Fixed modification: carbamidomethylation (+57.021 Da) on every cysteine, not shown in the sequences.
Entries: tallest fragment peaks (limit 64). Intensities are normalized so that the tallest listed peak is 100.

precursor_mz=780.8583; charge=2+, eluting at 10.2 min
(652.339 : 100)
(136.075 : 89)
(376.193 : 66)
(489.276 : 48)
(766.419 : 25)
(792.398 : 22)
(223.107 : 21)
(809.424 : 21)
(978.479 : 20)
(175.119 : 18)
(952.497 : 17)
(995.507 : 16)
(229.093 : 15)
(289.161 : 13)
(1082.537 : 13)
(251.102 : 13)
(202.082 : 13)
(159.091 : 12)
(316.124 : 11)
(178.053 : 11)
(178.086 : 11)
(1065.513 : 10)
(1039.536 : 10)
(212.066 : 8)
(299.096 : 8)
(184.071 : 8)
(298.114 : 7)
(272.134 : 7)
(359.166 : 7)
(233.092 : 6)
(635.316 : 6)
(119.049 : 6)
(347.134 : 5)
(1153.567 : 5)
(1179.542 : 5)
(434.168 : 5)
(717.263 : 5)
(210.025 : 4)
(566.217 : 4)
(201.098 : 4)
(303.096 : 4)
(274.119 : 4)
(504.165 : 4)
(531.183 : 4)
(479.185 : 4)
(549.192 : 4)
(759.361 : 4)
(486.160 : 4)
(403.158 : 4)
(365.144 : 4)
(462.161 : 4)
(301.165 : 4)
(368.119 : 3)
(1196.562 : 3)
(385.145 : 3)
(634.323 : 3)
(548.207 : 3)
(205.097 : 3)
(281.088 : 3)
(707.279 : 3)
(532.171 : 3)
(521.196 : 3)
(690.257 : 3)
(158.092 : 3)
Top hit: YSNNSWR(cit)YLSNR
Confidence: 99%
PTMs: citrullination on R7
Calculated monoisotopic mass: 1559.7117 Da
Error: -6.2 ppm
Intensity explained: 78%
Backbone bonds with an ion: 10 of 11
Precursor neutral mass: 1559.702 Da
Fragment assignments: 136.075 Y immonium | 158.092 y1-17 | 159.091 W immonium | 175.119 y1 | 184.071 int. SN-18 | 201.098 int. NN-28 | 202.082 int. SN | 223.107 a2 | 229.093 int. NN | 233.092 b2-18 | 251.102 b2 | 272.134 y2-17 | 274.119 int. SW | 289.161 y2 | 298.114 int. SNN-18 | 316.124 int. SNN | 347.134 b3-18 | 359.166 y3-17 | 365.144 b3 | 376.193 y3 | 403.158 int. SNNS | 462.161 b4-17 | 479.185 b4 | 489.276 y4 | 548.207 b5-18 | 549.192 b5-17 | 566.217 b5 | 634.323 y5-18 | 635.316 y5-17 | 652.339 y5 | 792.398 y6-17 | 809.424 y6 | 978.479 y7-17 | 995.507 y7 | 1065.513 y8-17 | 1082.537 y8 | 1179.542 y9-17

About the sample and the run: Organism of origin: Homo sapiens. The sample: material: recombinant latency-associated peptide of TGF-beta1; treatment: PAD2 citrullination. Cleavage enzyme: trypsin. Ions fragmented via HCD.